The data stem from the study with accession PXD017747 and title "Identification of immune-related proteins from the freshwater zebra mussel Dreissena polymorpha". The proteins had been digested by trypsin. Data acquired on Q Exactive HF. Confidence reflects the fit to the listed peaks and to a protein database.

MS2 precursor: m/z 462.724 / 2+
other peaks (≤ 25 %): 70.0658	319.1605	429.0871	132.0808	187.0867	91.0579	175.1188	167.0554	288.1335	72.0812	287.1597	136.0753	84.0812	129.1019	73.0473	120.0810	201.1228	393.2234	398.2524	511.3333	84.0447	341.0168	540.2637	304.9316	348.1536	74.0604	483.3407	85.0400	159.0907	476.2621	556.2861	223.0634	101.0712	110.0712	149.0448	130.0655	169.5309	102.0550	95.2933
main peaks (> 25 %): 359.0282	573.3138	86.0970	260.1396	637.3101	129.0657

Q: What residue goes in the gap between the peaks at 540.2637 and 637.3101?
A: With a residue mass of 97.0528, proline (P) matches the gap of 97.0464.

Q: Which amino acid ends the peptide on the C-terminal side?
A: Arginine, R.

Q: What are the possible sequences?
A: TWPM[Oxidation]FAR
How sure: 95%

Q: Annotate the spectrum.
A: 70.0658 is imm. P, 74.0604 is a1, 120.0810 is imm. F, 159.0907 is imm. W, 175.1188 is y1, 260.1396 is a2, 287.1597 is y5-CH4SO^2, 288.1335 is b2, 319.1605 is y5^2, 393.2234 is y3, 476.2621 is y4-CH4SO, 540.2637 is y4, 573.3138 is y5-CH4SO, 637.3101 is y5

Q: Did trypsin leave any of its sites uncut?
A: No missed cleavages.